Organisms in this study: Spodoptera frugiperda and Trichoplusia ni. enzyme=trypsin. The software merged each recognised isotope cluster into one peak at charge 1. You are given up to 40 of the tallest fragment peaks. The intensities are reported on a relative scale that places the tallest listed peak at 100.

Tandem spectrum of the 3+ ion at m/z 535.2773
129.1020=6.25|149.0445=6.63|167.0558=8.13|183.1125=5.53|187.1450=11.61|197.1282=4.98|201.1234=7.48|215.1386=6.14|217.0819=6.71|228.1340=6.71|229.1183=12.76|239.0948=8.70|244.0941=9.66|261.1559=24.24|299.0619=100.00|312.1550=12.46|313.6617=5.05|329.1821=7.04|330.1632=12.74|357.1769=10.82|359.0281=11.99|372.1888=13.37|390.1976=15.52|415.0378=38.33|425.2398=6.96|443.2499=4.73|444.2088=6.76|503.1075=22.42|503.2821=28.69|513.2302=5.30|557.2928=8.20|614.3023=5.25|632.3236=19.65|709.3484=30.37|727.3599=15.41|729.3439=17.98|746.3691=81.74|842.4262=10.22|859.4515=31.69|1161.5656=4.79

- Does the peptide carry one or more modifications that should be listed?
  No reportable modification.

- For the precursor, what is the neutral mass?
  That works out to 1602.810 Da: (m/z − 1.00728) × 3.

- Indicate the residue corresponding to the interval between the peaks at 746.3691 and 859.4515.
  gap=113.0824; residue=leucine or isoleucine (L/I); residue mass=113.0841

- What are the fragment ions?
  261.1559  y2
390.1976  y3
503.2821  y4
632.3236  y5
746.3691  y6
859.4515  y7
1161.5656  y10
229.1183  b2
330.1632  b3
443.2499  b4
557.2928  b5
129.1020  y1-H2O
372.1888  y3-H2O
729.3439  y6-NH3
842.4262  y7-NH3
312.1550  b3-H2O
425.2398  b4-H2O
727.3599  b7-H2O
201.1234  a2
187.1450  TL-CO internal
197.1282  TL-H2O internal
215.1386  TL internal
217.0819  DT internal
228.1340  LN internal
244.0941  NE internal
329.1821  TLN internal
357.1769  LNE internal
444.2088  DTLN internal

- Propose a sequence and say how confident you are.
  IDTLNSTLNELENK
Conf.: 0.99
Close rivals: none

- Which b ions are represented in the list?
  b2, b3, b4 and b5.